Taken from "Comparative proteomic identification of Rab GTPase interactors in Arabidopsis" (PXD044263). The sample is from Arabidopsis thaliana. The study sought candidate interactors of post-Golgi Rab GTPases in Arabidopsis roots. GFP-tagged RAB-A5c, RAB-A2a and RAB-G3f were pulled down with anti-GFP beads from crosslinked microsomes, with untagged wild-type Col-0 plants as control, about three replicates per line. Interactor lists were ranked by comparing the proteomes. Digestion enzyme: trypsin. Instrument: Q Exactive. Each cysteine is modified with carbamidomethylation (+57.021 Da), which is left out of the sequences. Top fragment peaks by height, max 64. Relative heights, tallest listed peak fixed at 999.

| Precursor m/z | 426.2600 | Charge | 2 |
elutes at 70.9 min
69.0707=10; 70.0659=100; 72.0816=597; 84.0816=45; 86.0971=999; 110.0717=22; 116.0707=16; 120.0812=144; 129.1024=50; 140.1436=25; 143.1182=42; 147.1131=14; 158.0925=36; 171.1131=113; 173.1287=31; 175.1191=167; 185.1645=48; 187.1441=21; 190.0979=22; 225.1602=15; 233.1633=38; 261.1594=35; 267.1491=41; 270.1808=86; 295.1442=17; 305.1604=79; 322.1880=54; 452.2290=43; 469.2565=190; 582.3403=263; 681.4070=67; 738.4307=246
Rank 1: LGVLFFR (0.99)
Calculated monoisotopic mass: 850.5065 Da; Precursor error: -1.2 ppm; Share of listed intensity explained: 89%; Backbone bonds with an ion: 6 of 6; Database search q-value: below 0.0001; Observed mass: 850.505 Da; Order taken from the database: none
Matched peaks:
| m/z | ion |
|---|---|
| 72.08 | immonium V |
| 86.10 | immonium L/I |
| 120.08 | immonium F |
| 143.12 | a2 |
| 158.09 | y1-NH3 |
| 171.11 | b2 |
| 175.12 | y1 |
| 233.16 | internal-LF-CO |
| 261.16 | internal-LF |
| 267.15 | internal-FF-CO |
| 270.18 | b3 |
| 295.14 | internal-FF |
| 305.16 | y2-NH3 |
| 322.19 | y2 |
| 452.23 | y3-NH3 |
| 469.26 | y3 |
| 582.34 | y4 |
| 681.41 | y5 |
| 738.43 | y6 |